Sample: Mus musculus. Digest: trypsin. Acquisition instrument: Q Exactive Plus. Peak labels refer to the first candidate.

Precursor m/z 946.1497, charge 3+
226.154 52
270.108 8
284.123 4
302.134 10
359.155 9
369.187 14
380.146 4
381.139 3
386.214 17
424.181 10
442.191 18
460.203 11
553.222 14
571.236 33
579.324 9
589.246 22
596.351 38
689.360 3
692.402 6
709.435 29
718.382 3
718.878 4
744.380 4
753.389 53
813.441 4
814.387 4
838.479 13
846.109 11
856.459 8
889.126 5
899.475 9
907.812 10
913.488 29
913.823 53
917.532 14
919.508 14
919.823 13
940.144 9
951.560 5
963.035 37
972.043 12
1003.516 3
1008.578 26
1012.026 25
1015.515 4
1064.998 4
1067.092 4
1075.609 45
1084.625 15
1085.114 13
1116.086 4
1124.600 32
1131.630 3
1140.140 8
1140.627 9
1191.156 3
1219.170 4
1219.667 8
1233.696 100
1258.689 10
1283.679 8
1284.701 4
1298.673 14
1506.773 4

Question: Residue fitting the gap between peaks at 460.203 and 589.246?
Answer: Subtraction gives 129.043, which matches the residue mass of glutamate (E) (129.043).

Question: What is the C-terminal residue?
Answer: R, that is, arginine.

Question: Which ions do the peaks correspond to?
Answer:
226.154 internal PK
284.123 b3-H2O
302.134 b3
359.155 b4
369.187 y3-NH3
386.214 y3
442.191 b5-H2O
460.203 b5
571.236 b6-H2O
579.324 y5-NH3
589.246 b6
596.351 y5
692.402 y6-NH3
709.435 y6
718.878 b14 2+
753.389 b15-H3PO4 2+
814.387 b8
838.479 y7
899.475 y16 2+
913.488 p-H3PO4 3+
913.823 p-H3PO4 3+ isotope
940.144 p-H2O 3+
951.560 y8
963.035 y18-H3PO4 2+
1003.516 y18-NH3 2+
1008.578 y9
1012.026 y18 2+
1015.515 b20-H3PO4 2+
1075.609 y20-H3PO4 2+
1116.086 y20-NH3 2+
1124.600 y20 2+
1140.140 y21-H3PO4 2+
1219.170 y23-H3PO4 2+
1219.667 y23-H3PO4 2+ isotope
1233.696 y11
1283.679 y24-H3PO4 2+

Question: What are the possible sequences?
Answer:
1. TAEGTEPKPQGAIRS[Phospho]PQGLELPLPNR (0.99)

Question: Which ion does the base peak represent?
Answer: What appears at m/z 1233.696 is y11, namely the last 11 residues (PQGLELPLPNR), charge 1+.